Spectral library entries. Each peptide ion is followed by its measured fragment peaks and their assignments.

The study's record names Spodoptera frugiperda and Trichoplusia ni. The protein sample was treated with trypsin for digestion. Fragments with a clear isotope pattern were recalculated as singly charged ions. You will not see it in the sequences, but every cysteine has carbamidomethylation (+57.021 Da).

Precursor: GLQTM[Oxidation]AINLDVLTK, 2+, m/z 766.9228
120.081 9
126.667 6
129.102 9 y1-H2O
130.086 11 y1-NH3
135.075 7
143.118 44 a2
147.113 20 y1
171.113 20 b2
178.208 22
230.146 11 y2-H2O
248.161 35 y2
249.090 11 internal TM[Oxidation]
299.171 13 b3
320.129 11 internal TM[Oxidation]A
342.110 13
360.124 13
360.656 10
361.245 35 y3
394.664 9
442.232 16 internal NLDV
460.315 11 y4
493.790 9 y9++
542.893 10
575.335 16 y5
633.320 10
663.863 13
672.884 11
688.418 11 y6
702.336 11
725.396 21
802.471 100 y7
915.544 44 y8
986.592 78 y9
1133.621 18 y10
1170.671 36 y11-CH4SO
1213.487 17
1234.662 20 y11
1397.518 11
Confidence: secure, 99%